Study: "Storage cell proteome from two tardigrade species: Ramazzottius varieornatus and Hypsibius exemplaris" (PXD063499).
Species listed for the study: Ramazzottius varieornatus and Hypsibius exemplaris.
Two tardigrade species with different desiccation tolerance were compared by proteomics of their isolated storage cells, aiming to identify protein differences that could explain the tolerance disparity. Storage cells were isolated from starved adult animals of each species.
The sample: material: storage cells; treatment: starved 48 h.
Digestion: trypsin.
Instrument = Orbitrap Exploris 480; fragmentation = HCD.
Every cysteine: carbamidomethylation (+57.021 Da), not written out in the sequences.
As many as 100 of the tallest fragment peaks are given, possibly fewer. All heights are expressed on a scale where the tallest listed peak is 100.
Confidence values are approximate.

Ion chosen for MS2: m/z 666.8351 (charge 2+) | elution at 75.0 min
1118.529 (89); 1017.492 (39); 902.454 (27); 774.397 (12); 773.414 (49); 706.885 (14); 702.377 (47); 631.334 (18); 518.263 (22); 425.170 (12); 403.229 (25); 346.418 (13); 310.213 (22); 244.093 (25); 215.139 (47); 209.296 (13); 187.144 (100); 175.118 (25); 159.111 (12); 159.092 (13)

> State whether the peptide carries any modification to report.
Modifications to report: none.

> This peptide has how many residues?
The peptide is 12 residues long.

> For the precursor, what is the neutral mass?
1331.656 Da [(m/z − 1.00728) × 2].

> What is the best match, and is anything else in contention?
  TLTDEAALDLDR | 99%

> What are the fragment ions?
175.118 y1 | 187.144 a2 | 215.139 b2 | 403.229 y3 | 518.263 y4 | 631.334 y5 | 702.377 y6 | 773.414 y7 | 902.454 y8 | 1017.492 y9 | 1118.529 y10

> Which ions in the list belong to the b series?
b2.

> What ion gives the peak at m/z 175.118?
You are looking at y1 at m/z 175.118, which corresponds to the last residue (R), charge 1+.

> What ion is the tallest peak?
m/z 187.144, ion a2, the first 2 residues (TL), charge 1+, minus CO.

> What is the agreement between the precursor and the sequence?
Calculated m/z 666.8357 implies an error of -0.9 ppm.